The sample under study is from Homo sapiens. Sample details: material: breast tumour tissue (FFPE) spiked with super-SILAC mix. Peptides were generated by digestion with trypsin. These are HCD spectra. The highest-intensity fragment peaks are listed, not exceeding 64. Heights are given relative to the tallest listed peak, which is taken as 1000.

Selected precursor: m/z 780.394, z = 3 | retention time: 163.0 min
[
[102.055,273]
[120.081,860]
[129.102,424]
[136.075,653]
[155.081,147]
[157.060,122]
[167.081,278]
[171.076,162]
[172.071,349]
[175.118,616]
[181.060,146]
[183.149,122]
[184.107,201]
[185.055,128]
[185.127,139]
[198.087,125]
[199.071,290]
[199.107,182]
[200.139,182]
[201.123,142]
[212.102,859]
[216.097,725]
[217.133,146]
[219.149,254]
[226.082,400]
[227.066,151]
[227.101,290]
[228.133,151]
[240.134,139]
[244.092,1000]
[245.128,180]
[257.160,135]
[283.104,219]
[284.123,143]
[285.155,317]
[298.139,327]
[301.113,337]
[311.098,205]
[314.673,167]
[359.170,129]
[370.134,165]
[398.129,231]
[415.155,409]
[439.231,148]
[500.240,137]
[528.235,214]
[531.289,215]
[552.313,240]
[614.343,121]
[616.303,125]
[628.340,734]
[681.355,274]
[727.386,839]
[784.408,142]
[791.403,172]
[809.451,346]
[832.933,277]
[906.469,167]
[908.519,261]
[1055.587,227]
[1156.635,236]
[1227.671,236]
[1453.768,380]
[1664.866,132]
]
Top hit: NEGNIFPNPEATFVKEITYR [99%]
Modifications: none | Theoretical neutral mass: 2338.1594 Da | Explained intensity: 74% | Cleavages seen: 16 of 19 | Protein match: FACT complex subunit SPT16 (SUPT16H, Q9Y5B9) | Taxon: Homo sapiens
Fragment ions: {"102.055": "imm. E", "120.081": "imm. F", "136.075": "imm. Y", "172.071": "internal GN", "175.118": "y1", "184.107": "internal PN-CO", "199.107": "internal PE-CO", "200.139": "internal NI-CO", "212.102": "internal PN", "216.097": "a2", "217.133": "internal FP-CO", "226.082": "b2-H2O", "227.066": "b2-NH3", "227.101": "internal PE", "228.133": "internal NI", "244.092": "b2", "245.128": "internal FP", "283.104": "b3-H2O", "285.155": "internal GNI", "298.139": "internal PEA", "301.113": "b3", "359.170": "internal FPN", "398.129": "b4-NH3", "415.155": "b4", "439.231": "y3", "528.235": "b5", "552.313": "y4", "614.343": "y10++", "681.355": "y5", "727.386": "y12++", "784.408": "y13++", "809.451": "y6", "832.933": "y14++", "906.469": "y15++", "908.519": "y7", "1055.587": "y8", "1156.635": "y9", "1227.671": "y10", "1453.768": "y12", "1664.866": "y14"}